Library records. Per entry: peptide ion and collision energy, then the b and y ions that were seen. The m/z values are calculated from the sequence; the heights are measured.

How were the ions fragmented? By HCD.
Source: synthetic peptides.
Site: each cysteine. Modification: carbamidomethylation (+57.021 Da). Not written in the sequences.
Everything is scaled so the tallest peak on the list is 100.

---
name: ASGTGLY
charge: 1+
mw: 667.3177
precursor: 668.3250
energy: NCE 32
masses: [159.076, 182.081, 216.098, 295.165, 317.146, 352.187, 374.167, 487.251]
heights: [42, 100, 30, 39, 31, 17, 62, 53]
assignment: ["b2", "y1", "b3", "y2", "b4", "y3", "b5", "b6"]

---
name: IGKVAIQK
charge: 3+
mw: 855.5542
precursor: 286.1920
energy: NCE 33
masses: [147.113, 171.113, 275.171, 299.208, 343.732, 388.255, 398.276, 459.293, 469.313, 558.361]
heights: [56, 47, 100, 14, 5, 53, 7, 86, 21, 70]
assignment: ["y1", "b2", "y2", "b3", "y6(2+)", "y3", "b4", "y4", "b5", "y5"]

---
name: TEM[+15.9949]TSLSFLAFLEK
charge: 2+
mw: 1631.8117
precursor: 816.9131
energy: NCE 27
masses: [147.113, 231.098, 276.155, 378.133, 389.239, 479.181, 536.308, 566.213, 607.345, 679.297, 701.868, 720.429, 766.329, 867.497, 913.397, 954.529, 1026.481, 1067.614, 1097.518, 1154.646, 1244.587, 1255.693, 1357.671, 1402.729]
heights: [10, 29, 17, 26, 29, 12, 35, 9, 34, 5, 28, 22, 3, 34, 2, 100, 3, 51, 4, 57, 3, 56, 1, 21]
assignment: ["y1", "b2", "y2", "b3", "y3", "b4", "y4", "b5", "y5", "b6", "y12(2+)", "y6", "b7", "y7", "b8", "y8", "b9", "y9", "b10", "y10", "b11", "y11", "b12", "y12"]

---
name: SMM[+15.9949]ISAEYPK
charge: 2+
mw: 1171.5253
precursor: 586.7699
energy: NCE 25
masses: [147.113, 219.080, 244.166, 366.115, 407.229, 477.734, 479.199, 536.271, 543.254, 566.231, 607.309, 694.341, 766.311, 807.425, 929.374, 954.460]
heights: [3, 26, 36, 52, 15, 94, 12, 10, 21, 6, 23, 100, 4, 77, 4, 75]
assignment: ["y1", "b2", "y2", "b3", "y3", "y8(2+)", "b4", "y4", "y9(2+)", "b5", "y5", "y6", "b7", "y7", "b8", "y8"]

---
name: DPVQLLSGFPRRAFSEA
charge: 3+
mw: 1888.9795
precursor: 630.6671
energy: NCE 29
masses: [213.087, 312.155, 440.214, 553.298, 569.294, 612.810, 666.382, 669.352, 725.894, 789.923, 839.457]
heights: [17, 14, 9, 5, 5, 16, 1, 38, 55, 100, 34]
assignment: ["b2", "b3", "b4", "b5", "y10(2+)", "y11(2+)", "b6", "y12(2+)", "y13(2+)", "y14(2+)", "y15(2+)"]

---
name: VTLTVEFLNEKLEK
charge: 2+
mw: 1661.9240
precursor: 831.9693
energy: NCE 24
masses: [147.113, 201.123, 276.155, 389.239, 415.255, 514.324, 517.334, 624.845, 643.366, 646.377, 675.369, 731.911, 760.420, 782.435, 790.435, 873.504, 1020.572, 1146.604, 1149.615, 1248.683, 1349.731, 1387.783, 1462.815, 1516.826]
heights: [18, 18, 15, 18, 30, 10, 18, 8, 10, 8, 50, 70, 35, 35, 8, 35, 52, 8, 100, 43, 35, 10, 8, 12]
assignment: ["y1", "b2", "y2", "y3", "b4", "b5", "y4", "y10(2+)", "b6", "y5", "y11(2+)", "y12(2+)", "y6", "y13(2+)", "b7", "y7", "y8", "b10", "y9", "y10", "y11", "b12", "y12", "b13"]

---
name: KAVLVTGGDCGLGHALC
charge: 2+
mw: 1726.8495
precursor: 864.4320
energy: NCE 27
masses: [179.048, 200.139, 292.133, 299.208, 363.170, 412.292, 500.229, 511.360, 557.250, 612.408, 670.334, 683.351, 718.869, 726.451, 727.356, 775.411, 800.385, 841.478, 887.386, 1001.508, 1002.413, 1058.530, 1059.435, 1116.456, 1171.614, 1217.504, 1228.635, 1316.572, 1365.694, 1429.656, 1436.731, 1528.725, 1599.762]
heights: [31, 5, 7, 22, 4, 32, 11, 50, 19, 19, 5, 52, 96, 3, 6, 100, 4, 14, 15, 4, 6, 2, 9, 36, 11, 71, 13, 29, 6, 18, 2, 5, 4]
assignment: ["y1", "b2", "y2", "b3", "y3", "b4", "y4", "b5", "y5", "b6", "y6", "b14(2+)", "b15(2+)", "b8", "y7", "b16(2+)", "y16(2+)", "b9", "y8", "b10", "y9", "b11", "y10", "y11", "b12", "y12", "b13", "y13", "b14", "y14", "b15", "y15", "y16"]

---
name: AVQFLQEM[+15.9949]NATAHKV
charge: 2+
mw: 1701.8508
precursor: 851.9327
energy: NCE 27
masses: [171.113, 246.181, 299.171, 383.240, 446.240, 454.277, 555.325, 559.324, 572.774, 626.362, 629.316, 687.382, 702.851, 740.405, 766.880, 793.393, 816.425, 887.440, 963.460, 1016.483, 1077.503, 1144.542, 1148.541, 1257.626, 1404.694, 1457.684, 1532.753]
heights: [21, 34, 100, 31, 63, 23, 27, 34, 4, 10, 11, 10, 34, 16, 67, 9, 20, 27, 6, 51, 4, 69, 10, 50, 32, 11, 7]
assignment: ["b2", "y2", "b3", "y3", "b4", "y4", "y5", "b5", "y10(2+)", "y6", "y11(2+)", "b6", "y12(2+)", "y7", "y13(2+)", "b14(2+)", "b7", "y8", "b8", "y9", "b9", "y10", "b10", "y11", "y12", "b13", "y13"]

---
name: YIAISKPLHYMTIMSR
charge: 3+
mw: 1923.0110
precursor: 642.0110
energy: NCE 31
masses: [175.119, 262.151, 277.155, 348.192, 393.191, 461.276, 506.276, 512.303, 519.747, 576.289, 593.835, 607.323, 624.815, 688.862, 732.379, 738.364, 788.921, 824.439, 880.981, 901.427, 1023.599, 1038.486, 1151.570, 1248.623, 1376.718, 1463.750]
heights: [8, 5, 88, 56, 10, 2, 9, 4, 33, 4, 1, 25, 60, 21, 45, 32, 23, 100, 6, 39, 2, 18, 5, 60, 1, 3]
assignment: ["y1", "y2", "b2", "b3", "y3", "b4", "y4", "b9(2+)", "y8(2+)", "y9(2+)", "b10(2+)", "y5", "y10(2+)", "y11(2+)", "y12(2+)", "y6", "y13(2+)", "y14(2+)", "y15(2+)", "y7", "b9", "y8", "y9", "y10", "y11", "y12"]

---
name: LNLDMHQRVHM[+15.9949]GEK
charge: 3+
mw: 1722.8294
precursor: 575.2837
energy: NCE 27
masses: [147.113, 228.134, 341.218, 480.212, 500.753, 554.290, 569.283, 634.803, 692.316, 748.858, 789.369, 805.880]
heights: [7, 48, 3, 3, 7, 17, 24, 24, 55, 100, 7, 69]
assignment: ["y1", "b2", "b3", "y4", "y8(2+)", "b9(2+)", "y9(2+)", "y10(2+)", "y11(2+)", "y12(2+)", "b13(2+)", "y13(2+)"]

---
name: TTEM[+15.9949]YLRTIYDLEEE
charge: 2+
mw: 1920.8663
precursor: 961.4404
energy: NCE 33
masses: [148.060, 203.103, 277.103, 332.145, 406.146, 456.218, 479.181, 506.742, 519.230, 563.284, 642.244, 644.816, 702.329, 755.328, 797.320, 911.429, 1012.477, 1125.561, 1167.553, 1280.637, 1288.624, 1403.651, 1443.700, 1516.735, 1590.736, 1645.778]
heights: [82, 29, 34, 13, 13, 13, 16, 32, 5, 16, 8, 3, 34, 8, 3, 24, 29, 55, 21, 13, 34, 100, 16, 21, 3, 21]
assignment: ["y1", "b2", "y2", "b3", "y3", "b7(2+)", "b4", "b8(2+)", "y4", "b9(2+)", "b5", "b10(2+)", "b11(2+)", "b6", "y6", "b7", "b8", "b9", "y9", "y10", "b10", "b11", "y11", "b12", "y12", "b13"]

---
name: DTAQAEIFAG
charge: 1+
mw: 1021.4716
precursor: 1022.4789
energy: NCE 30
masses: [147.076, 217.082, 288.119, 294.145, 416.178, 487.215, 616.257, 729.341, 876.410, 947.447]
heights: [1, 22, 19, 10, 48, 78, 100, 28, 7, 3]
assignment: ["y2", "b2", "b3", "y3", "b4", "b5", "b6", "b7", "b8", "b9"]